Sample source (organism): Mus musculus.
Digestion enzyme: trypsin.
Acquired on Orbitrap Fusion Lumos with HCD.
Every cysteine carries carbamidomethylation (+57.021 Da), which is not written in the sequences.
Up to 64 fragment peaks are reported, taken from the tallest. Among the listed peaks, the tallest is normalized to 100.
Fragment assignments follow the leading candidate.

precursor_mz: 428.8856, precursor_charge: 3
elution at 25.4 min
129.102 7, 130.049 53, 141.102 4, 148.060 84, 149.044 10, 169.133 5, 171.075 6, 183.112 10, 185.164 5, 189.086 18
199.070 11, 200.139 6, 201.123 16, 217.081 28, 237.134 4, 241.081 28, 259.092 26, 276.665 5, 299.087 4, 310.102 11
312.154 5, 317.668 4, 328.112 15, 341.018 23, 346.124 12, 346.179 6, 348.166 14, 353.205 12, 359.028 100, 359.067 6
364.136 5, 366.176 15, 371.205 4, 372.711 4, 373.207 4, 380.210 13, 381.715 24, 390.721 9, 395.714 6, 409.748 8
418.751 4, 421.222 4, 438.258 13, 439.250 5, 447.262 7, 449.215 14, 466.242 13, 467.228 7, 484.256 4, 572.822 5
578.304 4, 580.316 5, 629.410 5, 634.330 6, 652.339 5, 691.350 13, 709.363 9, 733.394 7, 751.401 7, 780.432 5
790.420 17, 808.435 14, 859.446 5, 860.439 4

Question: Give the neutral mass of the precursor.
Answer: 1283.635 Da, the result of (m/z minus 1.00728) times 3.

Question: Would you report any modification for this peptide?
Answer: Yes. Reportable: a diglycine remnant of ubiquitin on K5.

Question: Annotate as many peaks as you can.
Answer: y1-H2O 130.049 | y1 148.060 | a2 201.123 | y2-H2O 259.092 | y3-H2O 346.124 | b5-H2O^2+ 346.179 | b3-H2O 348.166 | y3 364.136 | b3 366.176 | b6-H2O^2+ 395.714 | b4-H2O 449.215 | b4 467.228 | y9^2+ 578.304 | VHTK(+114.04) internal 580.316 | b5-H2O 691.350 | b5 709.363 | a6 780.432 | b6-H2O 790.420 | b6 808.435

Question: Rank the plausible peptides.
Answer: EVHTK(+114.04)VISEE
Confidence: 0.99

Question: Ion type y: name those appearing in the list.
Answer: y1, y3 and y9.